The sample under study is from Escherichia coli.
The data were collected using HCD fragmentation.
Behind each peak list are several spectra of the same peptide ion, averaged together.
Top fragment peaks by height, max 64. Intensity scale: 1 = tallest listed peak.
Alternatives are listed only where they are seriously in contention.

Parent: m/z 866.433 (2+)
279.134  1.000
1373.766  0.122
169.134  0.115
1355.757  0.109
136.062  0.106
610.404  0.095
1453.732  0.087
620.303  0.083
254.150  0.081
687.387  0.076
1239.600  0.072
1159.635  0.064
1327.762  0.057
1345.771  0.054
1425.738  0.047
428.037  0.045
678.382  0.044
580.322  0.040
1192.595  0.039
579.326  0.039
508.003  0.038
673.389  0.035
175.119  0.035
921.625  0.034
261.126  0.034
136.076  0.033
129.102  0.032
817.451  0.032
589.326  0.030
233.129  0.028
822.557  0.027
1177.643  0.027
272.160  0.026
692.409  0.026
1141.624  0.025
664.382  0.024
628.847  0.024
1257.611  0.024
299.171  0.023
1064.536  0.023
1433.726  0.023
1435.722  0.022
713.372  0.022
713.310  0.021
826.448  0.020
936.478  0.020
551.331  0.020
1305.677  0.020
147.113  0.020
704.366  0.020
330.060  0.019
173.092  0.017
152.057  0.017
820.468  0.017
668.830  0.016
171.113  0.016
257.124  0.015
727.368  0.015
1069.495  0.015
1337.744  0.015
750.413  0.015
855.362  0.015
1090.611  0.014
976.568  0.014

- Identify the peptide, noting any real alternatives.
    ATVLGHIQRGGS[Phospho]PVPY, 99%

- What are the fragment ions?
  {"immonium Y": 136.076, "internal LG": 171.113, "b2": 173.092, "b3-H2O": 254.150, "y2-H2O": 261.126, "b3": 272.160, "y2": 279.134, "a6": 551.331, "b6": 579.326, "b12-H3PO4 2+": 580.322, "b12-H2O 2+": 620.303, "b13-H3PO4 2+": 628.847, "b13-H2O 2+": 668.830, "b14-H3PO4 2+": 678.382, "b7": 692.409, "b14 2+": 727.368, "precursor-H3PO4 2+": 817.451, "b8": 820.468, "b9": 976.568, "b11": 1090.611, "b12-H3PO4": 1159.635, "b12-H2O": 1239.600, "b12": 1257.611, "b14-H3PO4": 1355.757, "a14": 1425.738, "b14-H2O": 1435.722, "b14": 1453.732}

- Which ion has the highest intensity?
  Identity of m/z 279.134: y2 - the last 2 residues (PY), charge 1+.

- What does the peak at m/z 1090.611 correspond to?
  For m/z 1090.611, the assignment is b11: the first 11 residues (ATVLGHIQRGG), charge 1+.

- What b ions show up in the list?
  b2, b3, b6, b7, b8, b9, b11, b12 and b14.

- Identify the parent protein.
  ATP-dependent 6-phosphofructokinase isozyme 1 (pfkA, P0A796), residues 245 to 260.